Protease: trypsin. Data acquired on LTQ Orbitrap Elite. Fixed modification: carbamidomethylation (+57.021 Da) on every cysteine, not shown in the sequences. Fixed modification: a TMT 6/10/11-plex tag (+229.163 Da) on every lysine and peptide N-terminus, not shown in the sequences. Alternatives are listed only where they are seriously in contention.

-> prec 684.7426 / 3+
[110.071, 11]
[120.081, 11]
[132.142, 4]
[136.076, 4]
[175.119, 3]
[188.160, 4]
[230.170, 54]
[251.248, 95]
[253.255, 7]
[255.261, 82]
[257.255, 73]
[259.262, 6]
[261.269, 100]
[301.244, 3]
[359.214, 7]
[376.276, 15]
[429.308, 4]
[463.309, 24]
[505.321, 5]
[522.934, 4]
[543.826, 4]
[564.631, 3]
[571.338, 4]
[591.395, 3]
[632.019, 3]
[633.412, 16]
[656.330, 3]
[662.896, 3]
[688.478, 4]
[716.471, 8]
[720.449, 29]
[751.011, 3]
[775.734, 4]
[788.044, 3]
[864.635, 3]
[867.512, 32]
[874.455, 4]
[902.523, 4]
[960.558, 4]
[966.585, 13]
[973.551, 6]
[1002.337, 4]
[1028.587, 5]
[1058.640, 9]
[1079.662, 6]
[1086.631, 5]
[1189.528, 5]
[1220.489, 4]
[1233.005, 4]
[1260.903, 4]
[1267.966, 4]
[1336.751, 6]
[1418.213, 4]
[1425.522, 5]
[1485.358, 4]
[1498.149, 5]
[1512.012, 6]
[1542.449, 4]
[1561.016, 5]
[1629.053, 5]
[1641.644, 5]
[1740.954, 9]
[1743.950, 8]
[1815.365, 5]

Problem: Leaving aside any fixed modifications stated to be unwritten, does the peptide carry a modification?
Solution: None to report.

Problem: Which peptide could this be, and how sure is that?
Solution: EKPCIVFSGISK
Match probability: 99%

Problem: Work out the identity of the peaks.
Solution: imm(F) 120.081, tag ion 230.170, b1 359.214, y1 376.276, y2 463.309, b5 2+ 543.826, y4 633.412, a2 688.478, b2 716.471, y5 720.449, y6 867.512, y7 966.585, b4 973.551, a5 1058.640, y8 1079.662, b5 1086.631, y10 1336.751

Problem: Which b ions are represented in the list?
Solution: b1, b2, b4 and b5.